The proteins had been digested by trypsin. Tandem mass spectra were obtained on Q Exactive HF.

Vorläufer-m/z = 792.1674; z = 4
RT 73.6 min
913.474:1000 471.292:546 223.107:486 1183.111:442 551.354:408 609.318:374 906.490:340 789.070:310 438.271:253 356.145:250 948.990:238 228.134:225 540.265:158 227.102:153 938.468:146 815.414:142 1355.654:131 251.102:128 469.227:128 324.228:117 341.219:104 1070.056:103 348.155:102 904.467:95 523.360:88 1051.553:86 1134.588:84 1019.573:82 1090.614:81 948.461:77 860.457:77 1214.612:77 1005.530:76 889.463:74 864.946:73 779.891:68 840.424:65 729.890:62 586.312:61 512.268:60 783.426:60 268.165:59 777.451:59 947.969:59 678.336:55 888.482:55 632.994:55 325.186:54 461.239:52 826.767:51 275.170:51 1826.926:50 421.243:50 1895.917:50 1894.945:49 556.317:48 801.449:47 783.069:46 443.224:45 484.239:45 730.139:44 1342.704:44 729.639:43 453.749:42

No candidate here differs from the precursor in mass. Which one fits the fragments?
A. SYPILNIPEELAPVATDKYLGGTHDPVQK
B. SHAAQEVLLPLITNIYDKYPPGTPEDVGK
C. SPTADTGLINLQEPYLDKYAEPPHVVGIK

Candidate A: SYPILNIPEELAPVATDKYLGGTHDPVQK. Matching b and y ions: 24 for A, 0 for B and 1 for C.

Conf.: 0.99
Identified fragments:
223.107: a(2)
227.102: internal PE
228.134: internal LN
251.102: b(2)
268.165: internal APV
275.170: y(2)
324.228: internal PIL
325.186: internal NIP
341.219: internal ILN
348.155: b(3)
356.145: internal PEE
438.271: internal PILN
443.224: b(4)-H2O
461.239: b(4)
469.227: internal IPEE
471.292: y(4)
484.239: internal PVATD
540.265: internal PEELA
551.354: internal PILNI
556.317: b(5)-H2O
586.312: y(5)
609.318: y(17)³⁺
632.994: y(18)³⁺
729.639: y(27)⁴⁺
729.890: y(27)⁴⁺+i
730.139: y(27)⁴⁺+2i
779.891: y(14)²⁺
789.070: y(22)³⁺
801.449: b(7)
815.414: y(15)²⁺
826.767: y(23)³⁺
864.946: y(16)²⁺
904.467: y(17)-H2O²⁺
913.474: y(17)²⁺
938.468: y(9)
948.990: y(18)²⁺
1005.530: y(19)²⁺
1051.553: y(10)
1070.056: y(20)²⁺
1134.588: y(21)²⁺
1183.111: y(22)²⁺
1214.612: y(11)
1342.704: y(12)